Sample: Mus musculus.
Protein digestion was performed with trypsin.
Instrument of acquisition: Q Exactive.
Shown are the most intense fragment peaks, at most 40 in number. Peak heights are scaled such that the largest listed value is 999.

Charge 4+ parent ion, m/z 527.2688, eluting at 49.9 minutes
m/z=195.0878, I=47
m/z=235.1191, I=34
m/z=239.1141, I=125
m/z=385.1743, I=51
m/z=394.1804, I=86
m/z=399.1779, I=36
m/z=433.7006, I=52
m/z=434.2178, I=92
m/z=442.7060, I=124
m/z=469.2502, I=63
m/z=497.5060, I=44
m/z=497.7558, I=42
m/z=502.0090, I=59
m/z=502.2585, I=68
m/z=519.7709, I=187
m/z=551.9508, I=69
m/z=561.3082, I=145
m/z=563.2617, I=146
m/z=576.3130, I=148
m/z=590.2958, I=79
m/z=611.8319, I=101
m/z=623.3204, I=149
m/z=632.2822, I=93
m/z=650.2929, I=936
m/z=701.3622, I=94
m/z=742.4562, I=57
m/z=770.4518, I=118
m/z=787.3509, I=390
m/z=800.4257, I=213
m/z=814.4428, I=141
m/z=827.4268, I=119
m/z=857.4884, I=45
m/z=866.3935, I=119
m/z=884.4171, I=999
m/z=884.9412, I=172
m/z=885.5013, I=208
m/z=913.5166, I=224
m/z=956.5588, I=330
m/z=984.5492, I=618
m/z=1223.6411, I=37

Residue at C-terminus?
That is arginine (R).

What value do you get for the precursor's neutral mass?
With 1.00728 as the proton mass, (m/z − 1.00728) × 4 = 2105.046 Da.

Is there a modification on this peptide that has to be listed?
No reportable modification.

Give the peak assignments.
235.1191 (int. PH) | 239.1141 (b2) | 385.1743 (y6-H2O²⁺) | 394.1804 (y6²⁺) | 433.7006 (y7-H2O²⁺) | 434.2178 (y3) | 442.7060 (y7²⁺) | 502.0090 (y17⁴⁺) | 502.2585 (y17⁴⁺ iso1) | 519.7709 (b9²⁺) | 551.9508 (y14³⁺) | 563.2617 (y4) | 576.3130 (b10²⁺) | 590.2958 (y15³⁺) | 611.8319 (b11²⁺) | 623.3204 (y16³⁺) | 632.2822 (y5-H2O) | 650.2929 (y5) | 787.3509 (y6) | 827.4268 (y14²⁺) | 866.3935 (y7-H2O) | 884.9412 (y15²⁺)

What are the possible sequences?
#1 THVDSLRTQLAPHSEQMR: 99%